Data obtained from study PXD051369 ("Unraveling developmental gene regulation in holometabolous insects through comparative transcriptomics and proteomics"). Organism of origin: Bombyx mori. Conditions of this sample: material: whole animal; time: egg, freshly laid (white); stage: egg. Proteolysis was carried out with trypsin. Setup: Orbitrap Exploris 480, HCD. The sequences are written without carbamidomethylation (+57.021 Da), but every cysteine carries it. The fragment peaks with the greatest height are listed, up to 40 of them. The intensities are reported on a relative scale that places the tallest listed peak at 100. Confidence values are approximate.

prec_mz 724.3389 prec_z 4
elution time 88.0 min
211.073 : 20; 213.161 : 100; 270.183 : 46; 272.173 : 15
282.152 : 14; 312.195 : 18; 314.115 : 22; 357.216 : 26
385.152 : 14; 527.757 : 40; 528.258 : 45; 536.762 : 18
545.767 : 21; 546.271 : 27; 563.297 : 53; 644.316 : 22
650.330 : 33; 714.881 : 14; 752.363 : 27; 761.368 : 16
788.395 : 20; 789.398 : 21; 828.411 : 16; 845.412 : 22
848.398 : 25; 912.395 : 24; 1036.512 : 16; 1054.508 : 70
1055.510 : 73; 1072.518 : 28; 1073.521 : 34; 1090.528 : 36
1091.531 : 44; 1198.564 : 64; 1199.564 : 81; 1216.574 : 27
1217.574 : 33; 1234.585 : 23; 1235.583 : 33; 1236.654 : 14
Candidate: AIVM[+15.9949]AHAPDHVEFSVSFQDM[+15.9949]SPQYR
Est. probability: 60%
Annotated peaks: 563.297 y4; 650.330 y5; 752.363 b14-H2O++; 546.271 y4-NH3; 848.398 y7-CH4SO; 912.395 y7; 845.412 b16-H2O++; 644.316 b12++; 761.368 b14++; 282.152 y4++